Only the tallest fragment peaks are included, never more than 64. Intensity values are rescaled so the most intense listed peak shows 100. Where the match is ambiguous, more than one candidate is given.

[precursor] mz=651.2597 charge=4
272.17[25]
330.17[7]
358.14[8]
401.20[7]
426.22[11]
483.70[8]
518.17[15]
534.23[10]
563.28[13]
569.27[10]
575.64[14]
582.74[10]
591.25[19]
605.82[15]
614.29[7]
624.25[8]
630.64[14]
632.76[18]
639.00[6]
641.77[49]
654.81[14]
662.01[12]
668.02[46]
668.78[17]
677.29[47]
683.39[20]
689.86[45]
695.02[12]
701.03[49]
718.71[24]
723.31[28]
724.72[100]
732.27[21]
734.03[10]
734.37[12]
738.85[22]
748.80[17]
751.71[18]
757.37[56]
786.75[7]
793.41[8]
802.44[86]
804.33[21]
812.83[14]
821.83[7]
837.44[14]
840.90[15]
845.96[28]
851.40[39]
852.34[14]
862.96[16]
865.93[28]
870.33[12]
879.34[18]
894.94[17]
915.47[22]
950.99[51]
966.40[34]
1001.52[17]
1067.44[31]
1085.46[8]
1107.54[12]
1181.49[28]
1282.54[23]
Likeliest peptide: DNQC[Carbamidomethyl]VDIDEC[Carbamidomethyl]ATNTNEC[Carbamidomethyl]HNHR (confident)
Formula: C98H152N36O42S3
Share of listed intensity explained: 33%
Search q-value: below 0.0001
From protein: Microneme protein MIC12 (BN1205_109190, B9QP44)
Protein positions: 1255-1275
Organism: Toxoplasma gondii
Order taken from the database: D1-Q3, V5-D6, E9-C10, N15-E16, N19-R21
Fragment matches: b3 (358.14), y3 (426.22), y7++ (483.70), b4 (518.17), y8++ (534.23), y4 (563.28), y9-NH3++ (582.74), y9++ (591.25), y15+++ (624.25), y10-H2O++ (632.76), y10++ (641.77), y11-NH3++ (668.78), y11++ (677.29), y5 (723.31), b6 (732.27), y12-NH3++ (748.80), y13-H2O++ (812.83), y13++ (821.83), y14-H2O++ (870.33), y14++ (879.34), y7 (966.40), y8 (1067.44), y9 (1181.49), y10 (1282.54)

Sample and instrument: Organisms in this study: Homo sapiens and Toxoplasma gondii RH. Conditions of this sample: strain: RH AP2XII-1 mAID / AP2XI-2 mAID; material: infected human foreskin fibroblast cells; genotype: AP2XII-1 and AP2XI-2 conditional double knockdown (auxin-inducible degron); treatment: indole-3-acetic acid (AP2 depletion); time: 48 h; medium: DMEM with 10% fetal bovine serum. Protein digestion was performed with trypsin. Tandem mass spectra were obtained on Q Exactive HF.